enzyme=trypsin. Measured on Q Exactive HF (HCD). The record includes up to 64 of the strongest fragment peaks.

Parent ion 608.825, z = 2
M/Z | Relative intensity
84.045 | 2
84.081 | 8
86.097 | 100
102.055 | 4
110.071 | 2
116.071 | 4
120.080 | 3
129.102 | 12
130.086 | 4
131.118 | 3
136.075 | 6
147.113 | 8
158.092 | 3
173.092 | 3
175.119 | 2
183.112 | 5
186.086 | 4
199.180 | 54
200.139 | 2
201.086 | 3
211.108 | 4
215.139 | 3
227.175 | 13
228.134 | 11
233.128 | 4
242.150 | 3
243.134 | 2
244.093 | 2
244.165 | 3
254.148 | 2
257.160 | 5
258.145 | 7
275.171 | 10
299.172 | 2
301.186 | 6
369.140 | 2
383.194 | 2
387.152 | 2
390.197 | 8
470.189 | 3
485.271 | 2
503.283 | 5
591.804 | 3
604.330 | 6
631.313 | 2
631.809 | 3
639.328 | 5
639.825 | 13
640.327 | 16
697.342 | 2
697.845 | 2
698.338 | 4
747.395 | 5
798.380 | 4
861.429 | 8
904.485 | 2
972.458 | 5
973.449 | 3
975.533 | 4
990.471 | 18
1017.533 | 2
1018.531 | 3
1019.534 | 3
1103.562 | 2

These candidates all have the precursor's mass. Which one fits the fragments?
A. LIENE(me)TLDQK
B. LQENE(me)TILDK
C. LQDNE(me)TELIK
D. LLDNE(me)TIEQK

A, namely LIENE(me)TLDQK. Matching b and y ions: 10 for A, 3 for B, 3 for C and 5 for D.

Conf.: fairly confident
Annotation: 84.045 (imm E-H2O); 84.081 (imm K-NH3); 86.097 (imm L/I); 102.055 (imm E); 129.102 (y1-H2O); 130.086 (y1-NH3); 147.113 (y1); 199.180 (a2); 215.139 (int. TL); 227.175 (b2); 243.134 (int. IE); 244.093 (int. EN); 257.160 (y2-H2O); 258.145 (y2-NH3); 275.171 (y2); 369.140 (int. ENE(me)-H2O); 387.152 (int. ENE(me)); 390.197 (y3); 485.271 (y4-H2O); 503.283 (y4); 604.330 (y5); 697.342 (b6-NH3); 747.395 (y6); 861.429 (y7); 972.458 (y8-H2O); 973.449 (y8-NH3); 990.471 (y8); 1103.562 (y9)